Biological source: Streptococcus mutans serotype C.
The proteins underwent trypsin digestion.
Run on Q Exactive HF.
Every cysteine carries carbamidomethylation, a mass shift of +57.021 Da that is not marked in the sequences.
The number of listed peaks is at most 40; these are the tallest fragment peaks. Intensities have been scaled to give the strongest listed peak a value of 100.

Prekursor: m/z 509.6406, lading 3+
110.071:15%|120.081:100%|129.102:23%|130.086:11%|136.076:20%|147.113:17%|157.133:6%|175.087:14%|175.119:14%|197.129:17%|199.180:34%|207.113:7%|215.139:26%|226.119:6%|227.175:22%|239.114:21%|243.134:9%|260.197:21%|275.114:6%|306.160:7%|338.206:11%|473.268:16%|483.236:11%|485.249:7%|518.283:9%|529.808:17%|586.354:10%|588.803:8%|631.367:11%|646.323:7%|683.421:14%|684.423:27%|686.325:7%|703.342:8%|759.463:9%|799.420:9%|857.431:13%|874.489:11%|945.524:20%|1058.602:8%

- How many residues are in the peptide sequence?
  It has 13 residues.

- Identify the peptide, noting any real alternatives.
  ELLLLADKIEEIK (confidence 99%)

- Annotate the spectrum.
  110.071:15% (unassigned)|120.081:100% (unassigned)|129.102:23% (y1-H2O)|130.086:11% (y1-NH3)|136.076:20% (unassigned)|147.113:17% (y1)|157.133:6% (unassigned)|175.087:14% (unassigned)|175.119:14% (unassigned)|197.129:17% (unassigned)|199.180:34% (unassigned)|207.113:7% (unassigned)|215.139:26% (a2)|226.119:6% (unassigned)|227.175:22% (unassigned)|239.114:21% (unassigned)|243.134:9% (b2)|260.197:21% (y2)|275.114:6% (unassigned)|306.160:7% (unassigned)|338.206:11% (b3-H2O)|473.268:16% (y8^2+)|483.236:11% (unassigned)|485.249:7% (unassigned)|518.283:9% (y4)|529.808:17% (y9^2+)|586.354:10% (y10^2+)|588.803:8% (unassigned)|631.367:11% (y5)|646.323:7% (unassigned)|683.421:14% (unassigned)|684.423:27% (unassigned)|686.325:7% (unassigned)|703.342:8% (unassigned)|759.463:9% (y6)|799.420:9% (unassigned)|857.431:13% (unassigned)|874.489:11% (y7)|945.524:20% (y8)|1058.602:8% (y9)